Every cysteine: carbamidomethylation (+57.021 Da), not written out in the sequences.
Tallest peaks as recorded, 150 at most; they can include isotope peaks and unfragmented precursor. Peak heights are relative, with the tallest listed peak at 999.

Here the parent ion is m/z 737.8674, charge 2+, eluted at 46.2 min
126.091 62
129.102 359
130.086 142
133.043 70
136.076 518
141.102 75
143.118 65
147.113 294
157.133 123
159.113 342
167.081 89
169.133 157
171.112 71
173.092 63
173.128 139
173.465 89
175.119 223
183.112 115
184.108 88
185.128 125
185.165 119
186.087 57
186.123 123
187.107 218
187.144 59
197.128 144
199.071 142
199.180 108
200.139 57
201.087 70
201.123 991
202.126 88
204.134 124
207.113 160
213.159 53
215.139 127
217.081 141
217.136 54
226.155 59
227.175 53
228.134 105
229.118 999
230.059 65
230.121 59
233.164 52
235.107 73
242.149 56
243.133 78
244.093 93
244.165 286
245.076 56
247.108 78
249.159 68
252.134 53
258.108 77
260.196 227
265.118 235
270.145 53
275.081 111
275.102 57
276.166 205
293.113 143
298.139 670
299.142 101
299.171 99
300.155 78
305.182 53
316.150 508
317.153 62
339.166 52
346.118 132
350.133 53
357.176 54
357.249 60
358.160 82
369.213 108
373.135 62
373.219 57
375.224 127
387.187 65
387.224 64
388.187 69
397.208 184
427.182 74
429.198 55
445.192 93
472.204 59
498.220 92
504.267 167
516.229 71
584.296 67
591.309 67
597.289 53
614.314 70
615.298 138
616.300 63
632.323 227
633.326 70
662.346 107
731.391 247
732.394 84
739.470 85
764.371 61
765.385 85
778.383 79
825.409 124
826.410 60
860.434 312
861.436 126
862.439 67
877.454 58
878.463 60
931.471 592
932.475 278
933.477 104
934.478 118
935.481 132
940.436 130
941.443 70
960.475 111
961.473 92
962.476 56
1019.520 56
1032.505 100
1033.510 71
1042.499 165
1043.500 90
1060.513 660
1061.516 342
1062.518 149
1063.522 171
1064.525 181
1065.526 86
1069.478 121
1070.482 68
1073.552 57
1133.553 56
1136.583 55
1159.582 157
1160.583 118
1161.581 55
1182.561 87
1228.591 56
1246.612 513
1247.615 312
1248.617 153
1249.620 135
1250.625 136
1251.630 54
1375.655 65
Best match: VESVEAEVQEDLK (confident, 99%)
Mods: none
Elemental formula: C62H103N15O26
Mass error: +0.3 ppm
Bond coverage: 12 of 12
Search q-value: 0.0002
Neutral mass: 1473.720 Da
Order taken from the database: none
Labelled peaks: 129.102 y1-H2O, 130.086 y1-NH3, 147.113 y1, 159.113 SV-CO internal, 173.092 EA-CO internal, 187.107 SV internal, 199.071 ES-H2O internal, 200.139 VQ-CO internal, 201.087 EA internal, 201.123 a2, 202.126 a2 13C, 217.081 ES internal, 228.134 VQ internal, 229.118 b2, 230.121 b2 13C, 245.076 ED internal, 258.108 QE internal, 260.196 y2, 298.139 b3-H2O, 299.142 b3-H2O 13C, 316.150 b3, 317.153 b3 13C, 339.166 EVQ-H2O internal, 357.176 EVQ internal, 358.160 EDL internal, 373.135 QED internal, 375.224 y3, 387.187 SVEA internal, 397.208 b4-H2O, 429.198 VEAE internal, 445.192 ESVE internal, 472.204 VQED internal, 504.267 y4, 597.289 b6-H2O, 614.314 y5-H2O, 615.298 b6, 616.300 b6 13C, 632.323 y5, 633.326 y5 13C, 731.391 y6, 732.394 y6 13C, 860.434 y7, 861.436 y7 13C, 862.439 y7 13C2, 931.471 y8, 932.475 y8 13C, 933.477 y8 13C2, 934.478 y8 13C3, 1042.499 y9-H2O, 1043.500 y9-H2O 13C, 1060.513 y9, 1061.516 y9 13C, 1062.518 y9 13C2, 1063.522 y9 13C3, 1159.582 y10, 1160.583 y10 13C, 1161.581 y10 13C2, 1246.612 y11, 1247.615 y11 13C, 1248.617 y11 13C2, 1249.620 y11 13C3, 1375.655 y12
Likely co-fragmented peptide: LGEHNINVLEGNEQFVDSAK (3+, m/z 738.37): 171.112 b2, 300.155 b3, 305.182 y3, 778.383 b7, 877.454 b8

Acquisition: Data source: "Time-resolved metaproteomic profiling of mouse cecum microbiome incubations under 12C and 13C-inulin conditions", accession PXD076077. The protein sample was treated with trypsin for digestion. Which instrument and fragmentation? Orbitrap Fusion and HCD.